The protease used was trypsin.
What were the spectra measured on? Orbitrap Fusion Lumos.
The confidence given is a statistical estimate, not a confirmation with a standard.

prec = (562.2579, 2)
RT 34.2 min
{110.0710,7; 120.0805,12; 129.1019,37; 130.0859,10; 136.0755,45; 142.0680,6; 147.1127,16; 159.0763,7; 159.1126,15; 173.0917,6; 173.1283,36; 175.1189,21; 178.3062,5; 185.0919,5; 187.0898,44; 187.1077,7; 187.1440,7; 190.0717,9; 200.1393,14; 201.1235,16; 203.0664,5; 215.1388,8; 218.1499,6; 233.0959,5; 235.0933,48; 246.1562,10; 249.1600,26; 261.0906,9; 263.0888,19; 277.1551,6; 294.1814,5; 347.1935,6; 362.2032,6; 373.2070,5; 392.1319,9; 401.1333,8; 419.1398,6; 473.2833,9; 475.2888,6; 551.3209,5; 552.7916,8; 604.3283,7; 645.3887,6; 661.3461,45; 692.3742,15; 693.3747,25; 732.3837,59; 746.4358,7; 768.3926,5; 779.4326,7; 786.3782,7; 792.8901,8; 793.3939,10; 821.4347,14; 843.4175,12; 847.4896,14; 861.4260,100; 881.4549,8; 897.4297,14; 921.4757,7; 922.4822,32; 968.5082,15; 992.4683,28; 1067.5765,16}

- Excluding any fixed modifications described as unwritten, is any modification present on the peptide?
  The answer is no.

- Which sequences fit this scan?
  MMEAGMNIAR
Certainty: very strong, 99%

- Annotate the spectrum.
  175.12: y1; 246.16: y2; 473.28: y4; 604.33: y5; 661.35: y6; 732.38: y7; 861.43: y8; 992.47: y9; 263.09: b2; 392.13: b3; 843.42: y8-H2O; 235.09: a2

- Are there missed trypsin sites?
  The peptide contains none.